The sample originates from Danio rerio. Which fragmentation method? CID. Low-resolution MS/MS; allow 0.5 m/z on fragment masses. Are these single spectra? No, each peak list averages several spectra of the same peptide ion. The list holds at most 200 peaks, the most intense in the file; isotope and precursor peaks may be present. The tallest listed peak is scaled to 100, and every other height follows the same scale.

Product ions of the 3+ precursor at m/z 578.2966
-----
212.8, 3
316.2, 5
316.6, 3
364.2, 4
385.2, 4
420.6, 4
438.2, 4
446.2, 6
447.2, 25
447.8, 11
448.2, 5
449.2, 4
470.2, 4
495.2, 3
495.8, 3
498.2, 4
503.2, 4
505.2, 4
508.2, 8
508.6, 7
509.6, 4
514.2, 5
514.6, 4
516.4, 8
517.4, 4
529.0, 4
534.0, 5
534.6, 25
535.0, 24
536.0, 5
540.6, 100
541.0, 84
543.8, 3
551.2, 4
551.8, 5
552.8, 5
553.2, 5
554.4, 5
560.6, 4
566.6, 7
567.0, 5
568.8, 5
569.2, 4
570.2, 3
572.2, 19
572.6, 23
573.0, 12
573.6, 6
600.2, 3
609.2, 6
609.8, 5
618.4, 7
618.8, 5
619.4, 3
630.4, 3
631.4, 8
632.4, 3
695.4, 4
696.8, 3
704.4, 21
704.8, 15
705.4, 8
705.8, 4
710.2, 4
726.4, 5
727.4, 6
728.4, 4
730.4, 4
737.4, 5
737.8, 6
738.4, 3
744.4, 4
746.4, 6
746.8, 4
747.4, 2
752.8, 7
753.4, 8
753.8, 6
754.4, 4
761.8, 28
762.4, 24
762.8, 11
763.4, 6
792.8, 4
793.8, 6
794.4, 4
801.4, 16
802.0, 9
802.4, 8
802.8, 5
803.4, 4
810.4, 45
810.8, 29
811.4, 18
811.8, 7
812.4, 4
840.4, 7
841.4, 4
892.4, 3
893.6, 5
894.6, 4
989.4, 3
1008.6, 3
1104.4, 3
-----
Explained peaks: 516.4 [y4] | 631.4 [y5] | 746.4 [y6] | 893.6 [y7] | 447.2 [y7^2+] | 1008.6 [y8] | 704.4 [y12^2+] | 761.8 [y13^2+] | 810.4 [y14^2+] | 540.6 [y14^3+] | 498.2 [b5] | 840.4 [b8] | 801.4 [y14-H2O^2+] | 572.6 [p-H2O^3+] | 517.4 [y4 isotope] | 632.4 [y5 isotope] | 841.4 [b8 isotope] | 894.6 [y7 isotope]
Putative peptide: IPDGDKVDFDDIQKK
P(correct): 99%
Also possible: -
Mods: none
Chemical formula: C76H121N19O27
Monoisotopic mass: 1731.8679 Da
Cleavages seen: 9 of 14
Stretches of unproven order: G4-D5, K6-V7, I12-K15